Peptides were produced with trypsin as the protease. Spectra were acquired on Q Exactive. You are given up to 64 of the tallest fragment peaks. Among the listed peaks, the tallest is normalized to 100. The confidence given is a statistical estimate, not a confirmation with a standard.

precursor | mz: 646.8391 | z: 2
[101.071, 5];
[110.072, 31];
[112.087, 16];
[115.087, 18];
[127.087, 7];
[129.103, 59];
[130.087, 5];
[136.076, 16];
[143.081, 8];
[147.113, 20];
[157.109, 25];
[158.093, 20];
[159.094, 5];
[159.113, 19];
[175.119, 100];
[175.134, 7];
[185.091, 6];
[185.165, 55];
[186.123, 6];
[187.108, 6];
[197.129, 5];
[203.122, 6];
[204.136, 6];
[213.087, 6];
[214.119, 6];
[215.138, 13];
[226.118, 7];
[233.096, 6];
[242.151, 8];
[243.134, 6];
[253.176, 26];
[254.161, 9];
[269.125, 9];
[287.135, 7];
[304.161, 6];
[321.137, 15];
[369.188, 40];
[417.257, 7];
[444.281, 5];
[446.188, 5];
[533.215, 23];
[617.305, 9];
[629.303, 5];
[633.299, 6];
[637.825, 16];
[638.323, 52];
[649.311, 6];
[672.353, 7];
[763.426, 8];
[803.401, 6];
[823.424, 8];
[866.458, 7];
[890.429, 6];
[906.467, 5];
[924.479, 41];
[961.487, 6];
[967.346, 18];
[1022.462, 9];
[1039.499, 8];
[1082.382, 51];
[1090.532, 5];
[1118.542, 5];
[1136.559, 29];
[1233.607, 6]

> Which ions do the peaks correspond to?
112.087 is immonium R-NH3; 136.076 is immonium Y; 157.109 is y1-H2O; 158.093 is y1-NH3; 175.119 is y1; 254.161 is b2; 287.135 is y2-NH3; 304.161 is y2; 369.188 is b3; 633.299 is b5; 637.825 is prec-H2O²⁺; 638.323 is prec-NH3²⁺; 803.401 is b7; 823.424 is y7; 890.429 is b8; 906.467 is y8-H2O; 924.479 is y8; 1039.499 is y9; 1118.542 is b10; 1136.559 is y10

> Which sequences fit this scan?
RPDTYIGSVER, fairly high, 90%

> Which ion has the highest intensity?
m/z 175.119 is y1: the last residue (R), charge 1+.

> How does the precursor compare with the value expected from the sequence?
The mass error is +9.0 ppm, as the calculated m/z is 646.8333.

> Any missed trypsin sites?
No site was missed.

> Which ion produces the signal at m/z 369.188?
What appears at m/z 369.188 is b3, namely the first 3 residues (RPD), charge 1+.